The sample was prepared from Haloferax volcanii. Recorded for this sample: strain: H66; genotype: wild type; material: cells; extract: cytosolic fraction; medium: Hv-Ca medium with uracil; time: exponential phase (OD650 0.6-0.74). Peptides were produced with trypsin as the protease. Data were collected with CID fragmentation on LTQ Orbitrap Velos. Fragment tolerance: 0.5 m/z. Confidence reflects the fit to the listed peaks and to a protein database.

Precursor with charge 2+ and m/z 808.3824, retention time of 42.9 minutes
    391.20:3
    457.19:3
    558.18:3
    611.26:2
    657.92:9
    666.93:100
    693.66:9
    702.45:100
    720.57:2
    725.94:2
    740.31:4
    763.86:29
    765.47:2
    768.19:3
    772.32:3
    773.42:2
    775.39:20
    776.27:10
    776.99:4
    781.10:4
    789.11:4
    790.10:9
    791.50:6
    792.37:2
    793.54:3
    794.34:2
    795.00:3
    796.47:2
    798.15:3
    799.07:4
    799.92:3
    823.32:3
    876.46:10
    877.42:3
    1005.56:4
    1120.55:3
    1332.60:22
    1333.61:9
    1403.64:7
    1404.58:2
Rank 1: IVAPDDETPTWSER (very strong)
Formula: C70H106N18O26
Precursor error: -1.4 ppm
Bond coverage: 7 of 13
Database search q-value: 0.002
Protein: Cytochrome bc complex cytochrome b subunit (FQA18_17560, A0A558G192)
Residues: 18-31
Measured neutral mass: 1614.750 Da
Peak annotations:
    391.20:3 y3
    457.19:3 unassigned
    558.18:3 unassigned
    611.26:2 b6
    657.92:9 y11-H2O++
    666.93:100 y11++
    693.66:9 unassigned
    702.45:100 y12++
    720.57:2 unassigned
    725.94:2 unassigned
    740.31:4 b7
    763.86:29 unassigned
    765.47:2 unassigned
    768.19:3 unassigned
    772.32:3 unassigned
    773.42:2 unassigned
    775.39:20 y6
    776.27:10 y6 iso1
    776.99:4 unassigned
    781.10:4 unassigned
    789.11:4 unassigned
    790.10:9 unassigned
    791.50:6 unassigned
    792.37:2 unassigned
    793.54:3 unassigned
    794.34:2 unassigned
    795.00:3 unassigned
    796.47:2 unassigned
    798.15:3 unassigned
    799.07:4 unassigned
    799.92:3 unassigned
    823.32:3 b8-H2O
    876.46:10 y7
    877.42:3 y7 iso1
    1005.56:4 y8
    1120.55:3 y9
    1332.60:22 y11
    1333.61:9 y11 iso1
    1403.64:7 y12
    1404.58:2 y12 iso1